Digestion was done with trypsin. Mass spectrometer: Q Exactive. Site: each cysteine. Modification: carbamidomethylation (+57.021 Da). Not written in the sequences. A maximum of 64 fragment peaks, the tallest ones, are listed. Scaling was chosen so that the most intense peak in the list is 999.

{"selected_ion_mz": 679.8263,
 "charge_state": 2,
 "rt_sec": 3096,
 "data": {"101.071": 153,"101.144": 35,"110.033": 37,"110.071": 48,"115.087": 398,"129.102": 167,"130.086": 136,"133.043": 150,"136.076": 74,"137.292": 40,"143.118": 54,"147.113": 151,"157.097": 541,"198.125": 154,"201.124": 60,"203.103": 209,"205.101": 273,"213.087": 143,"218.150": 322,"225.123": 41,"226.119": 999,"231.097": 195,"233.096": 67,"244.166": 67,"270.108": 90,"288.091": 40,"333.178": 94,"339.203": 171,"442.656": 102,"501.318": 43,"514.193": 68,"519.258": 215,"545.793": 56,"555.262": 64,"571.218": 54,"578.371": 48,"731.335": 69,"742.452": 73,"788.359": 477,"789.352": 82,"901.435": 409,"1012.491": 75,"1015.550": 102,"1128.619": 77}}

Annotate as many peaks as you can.
y1 +K	147.113
y2 +A	218.150
y3 +D	333.178
y4 +W	519.258
y6 +PD	731.335
y7 +G	788.359
y8 +I	901.435
b2 +TM	233.096
y1-H2O	129.102
y1-NH3	130.086
y2-NH3	201.124
y10-NH3++	555.262
a2	205.101
internal-GPD	270.108
internal-PQI	339.203
internal-PDWD	514.193
imm. Q	101.071

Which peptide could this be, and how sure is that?
TMPQIGPDWDAK
Reliability: very strong, 99%